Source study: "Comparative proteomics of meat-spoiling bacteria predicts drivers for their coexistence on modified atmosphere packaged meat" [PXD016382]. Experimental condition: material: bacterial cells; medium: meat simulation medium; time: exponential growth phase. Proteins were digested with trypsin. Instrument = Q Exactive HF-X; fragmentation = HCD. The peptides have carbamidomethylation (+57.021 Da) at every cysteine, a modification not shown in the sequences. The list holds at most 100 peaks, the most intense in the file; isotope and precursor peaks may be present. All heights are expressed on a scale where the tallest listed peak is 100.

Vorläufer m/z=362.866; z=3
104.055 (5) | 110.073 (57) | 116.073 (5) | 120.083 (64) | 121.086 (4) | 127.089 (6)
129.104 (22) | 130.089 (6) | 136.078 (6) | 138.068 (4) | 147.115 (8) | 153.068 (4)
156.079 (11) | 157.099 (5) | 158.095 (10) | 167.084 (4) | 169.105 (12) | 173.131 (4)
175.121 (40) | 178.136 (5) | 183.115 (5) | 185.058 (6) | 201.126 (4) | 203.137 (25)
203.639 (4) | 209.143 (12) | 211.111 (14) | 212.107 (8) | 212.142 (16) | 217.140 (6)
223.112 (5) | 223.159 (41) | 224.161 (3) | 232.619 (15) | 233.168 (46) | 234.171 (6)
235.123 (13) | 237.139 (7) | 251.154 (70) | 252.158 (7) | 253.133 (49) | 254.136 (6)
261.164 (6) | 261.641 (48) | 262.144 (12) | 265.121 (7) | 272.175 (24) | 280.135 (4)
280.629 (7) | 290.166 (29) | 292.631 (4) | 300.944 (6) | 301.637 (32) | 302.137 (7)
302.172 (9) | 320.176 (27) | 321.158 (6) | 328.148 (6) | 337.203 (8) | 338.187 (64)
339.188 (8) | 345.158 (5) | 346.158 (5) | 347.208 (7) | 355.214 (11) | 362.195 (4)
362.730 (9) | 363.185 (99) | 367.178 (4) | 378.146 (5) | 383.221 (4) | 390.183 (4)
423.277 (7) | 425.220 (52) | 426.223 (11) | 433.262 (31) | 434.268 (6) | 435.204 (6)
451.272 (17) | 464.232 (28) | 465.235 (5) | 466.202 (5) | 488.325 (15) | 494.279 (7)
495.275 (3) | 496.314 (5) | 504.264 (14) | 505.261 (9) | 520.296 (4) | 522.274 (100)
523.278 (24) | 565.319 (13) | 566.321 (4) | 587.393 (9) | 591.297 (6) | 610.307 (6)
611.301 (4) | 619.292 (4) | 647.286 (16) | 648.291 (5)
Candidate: HISINPSYR
Probability: 99%
PTMs: none
Formula: C48H75N15O14
Theoretical neutral mass: 1085.5618 Da
Bond coverage: 6 of 8
Stretches of unproven order: H1-I2, S7-Y8
Interpreted peaks:
- 175.121: y1
- 425.220: y3
- 522.274: y4
- 261.641: y4(2+)
- 251.154: b2
- 338.187: b3
- 451.272: b4
- 565.319: b5
- 158.095: y1-NH3
- 321.158: y2-NH3
- 504.264: y4-H2O
- 619.292: y5-NH3
- 320.176: b3-H2O
- 433.262: b4-H2O
- 223.159: a2
- 423.277: a4
- 173.131: int IS-CO
- 183.115: int IS-H2O
- 201.126: int IS
- 212.107: int NP
- 110.073: imm. H
- 136.078: imm. Y
- 224.161: a2 isotope
- 252.158: b2 isotope
- 262.144: y4(2+) isotope
- 339.188: b3 isotope
- 426.223: y3 isotope
- 434.268: b4-H2O isotope
- 523.278: y4 isotope
- 566.321: b5 isotope